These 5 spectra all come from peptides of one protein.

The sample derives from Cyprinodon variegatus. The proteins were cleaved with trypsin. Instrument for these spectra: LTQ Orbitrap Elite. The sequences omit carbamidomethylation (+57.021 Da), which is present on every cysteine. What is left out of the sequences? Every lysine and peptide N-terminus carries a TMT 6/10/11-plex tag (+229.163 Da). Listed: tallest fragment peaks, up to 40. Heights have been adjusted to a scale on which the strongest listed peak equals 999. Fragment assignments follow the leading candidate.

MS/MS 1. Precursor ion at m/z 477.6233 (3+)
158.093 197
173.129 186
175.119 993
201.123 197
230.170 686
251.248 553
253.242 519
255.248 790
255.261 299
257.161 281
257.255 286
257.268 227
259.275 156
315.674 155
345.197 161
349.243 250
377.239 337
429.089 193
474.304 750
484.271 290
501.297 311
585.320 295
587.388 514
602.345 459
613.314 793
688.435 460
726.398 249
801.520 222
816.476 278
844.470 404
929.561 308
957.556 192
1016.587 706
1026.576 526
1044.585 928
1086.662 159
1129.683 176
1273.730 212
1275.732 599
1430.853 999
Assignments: 175.12 [y1 +R]; 474.30 [y4 +SLV]; 587.39 [y5 +L]; 688.44 [y6 +T]; 801.52 [y7 +L]; 1086.66 [y9 +RE]; 345.20 [b1 +D]; 501.30 [b2 +R]; 315.67 [b3(2+) +E]; 844.47 [b5 +LT]; 957.56 [b6 +L]; 1044.59 [b7 +S]; 158.09 [y1-17]; 257.16 [y2-17]; 484.27 [b2-17]; 613.31 [b3-17]; 726.40 [b4-17]; 1026.58 [b7-18]; 602.35 [a3]; 816.48 [a5]; 929.56 [a6]; 1016.59 [a7]; 1430.85 [precursor]; 173.13 [internal LS-28]; 201.12 [internal LS]; 230.17 [tag ion]
Assignment: DRELTLSLVR [99%]

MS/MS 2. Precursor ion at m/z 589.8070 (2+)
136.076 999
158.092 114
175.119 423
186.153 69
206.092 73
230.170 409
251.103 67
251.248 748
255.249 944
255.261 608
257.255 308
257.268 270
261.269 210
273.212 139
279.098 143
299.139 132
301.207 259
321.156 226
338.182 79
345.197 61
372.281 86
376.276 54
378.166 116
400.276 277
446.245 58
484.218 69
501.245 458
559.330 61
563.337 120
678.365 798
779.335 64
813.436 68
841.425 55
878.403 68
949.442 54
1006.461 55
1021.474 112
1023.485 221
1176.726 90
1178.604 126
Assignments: 175.12 [y1 +R]; 338.18 [y2 +Y]; 501.25 [y3 +Y]; 779.34 [y5 +YD]; 878.40 [y6 +V]; 301.21 [b1 +A]; 400.28 [b2 +V]; 563.34 [b3 +Y]; 678.37 [b4 +D]; 841.43 [b5 +Y]; 158.09 [y1-17]; 321.16 [y2-17]; 484.22 [y3-17]; 273.21 [a1]; 372.28 [a2]; 813.44 [a5]; 1178.60 [precursor]; 251.10 [internal YD-28]; 279.10 [internal YD]; 378.17 [internal VYD]; 136.08 [imm Y]; 230.17 [tag ion]
Assignment: AVYDYYR [99%]

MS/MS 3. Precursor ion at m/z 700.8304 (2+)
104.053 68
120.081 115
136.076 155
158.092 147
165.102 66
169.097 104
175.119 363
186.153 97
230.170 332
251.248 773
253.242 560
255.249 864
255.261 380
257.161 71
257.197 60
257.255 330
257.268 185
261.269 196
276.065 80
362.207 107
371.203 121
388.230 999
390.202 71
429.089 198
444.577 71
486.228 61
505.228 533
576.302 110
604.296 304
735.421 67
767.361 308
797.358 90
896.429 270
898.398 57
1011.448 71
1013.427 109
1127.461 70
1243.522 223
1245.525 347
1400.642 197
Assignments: 175.12 [y1 +R]; 388.23 [y4 +GGV]; 797.36 [y7 +YMD]; 896.43 [y8 +V]; 1011.45 [y9 +D]; 390.20 [b1 +C]; 505.23 [b2 +D]; 604.30 [b3 +V]; 767.36 [b4 +Y]; 898.40 [b5 +M]; 1013.43 [b6 +D]; 1127.46 [b8 +GG]; 158.09 [y1-17]; 257.16 [y2-17]; 371.20 [y4-17]; 486.23 [y5-17]; 362.21 [a1]; 576.30 [a3]; 1400.64 [precursor]; 104.05 [imm M]; 136.08 [imm Y]; 230.17 [tag ion]
Assignment: CDVYMDGGVR [99%]

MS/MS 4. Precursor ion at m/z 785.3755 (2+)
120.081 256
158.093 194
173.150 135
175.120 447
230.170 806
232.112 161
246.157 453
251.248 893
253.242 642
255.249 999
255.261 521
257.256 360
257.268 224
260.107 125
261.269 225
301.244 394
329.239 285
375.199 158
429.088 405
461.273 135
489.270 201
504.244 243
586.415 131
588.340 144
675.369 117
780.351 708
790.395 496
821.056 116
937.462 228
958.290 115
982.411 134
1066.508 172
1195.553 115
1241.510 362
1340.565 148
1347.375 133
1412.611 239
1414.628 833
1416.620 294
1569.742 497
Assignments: 175.12 [y1 +R]; 246.16 [y2 +A]; 375.20 [y3 +E]; 504.24 [y4 +E]; 780.35 [y6 +FE]; 982.41 [y8 +SD]; 1241.51 [y10 +CV]; 329.24 [b1 +V]; 489.27 [b2 +C]; 588.34 [b3 +V]; 675.37 [b4 +S]; 790.40 [b5 +D]; 937.46 [b6 +F]; 1066.51 [b7 +E]; 1195.55 [b8 +E]; 158.09 [y1-17]; 301.24 [a1]; 461.27 [a2]; 1569.74 [precursor]; 120.08 [imm F]; 230.17 [tag ion]
Assignment: VCVSDFEEEAR [99%]

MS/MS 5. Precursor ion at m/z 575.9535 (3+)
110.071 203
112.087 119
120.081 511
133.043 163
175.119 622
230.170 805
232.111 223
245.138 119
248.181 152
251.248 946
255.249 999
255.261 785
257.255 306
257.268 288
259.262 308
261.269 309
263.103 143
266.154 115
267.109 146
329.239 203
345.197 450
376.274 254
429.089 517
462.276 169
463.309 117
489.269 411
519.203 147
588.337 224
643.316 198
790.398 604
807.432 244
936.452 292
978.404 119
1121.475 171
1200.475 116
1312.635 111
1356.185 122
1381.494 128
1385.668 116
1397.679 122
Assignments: 175.12 [y1 +R]; 266.15 [y4(2+) +EAR]; 936.45 [y7 +FEE]; 329.24 [b1 +V]; 489.27 [b2 +C]; 588.34 [b3 +V]; 790.40 [b5 +SD]; 643.32 [y5-17]; 112.09 [imm R-17]; 120.08 [imm F]; 133.04 [imm C(cam)]; 230.17 [tag ion]
Assignment: VCVSDFEEEARR [99%]

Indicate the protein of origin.
(S)-2-hydroxy-acid oxidase (A0A3Q2CDN7).

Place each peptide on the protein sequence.
VCVSDFEEEAR (6-16), VCVSDFEEEARR (6-17), AVYDYYR (22-28), DRELTLSLVR (141-150), CDVYMDGGVR (290-299).

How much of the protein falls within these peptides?
Coverage: 39 of 374 residues, 10%.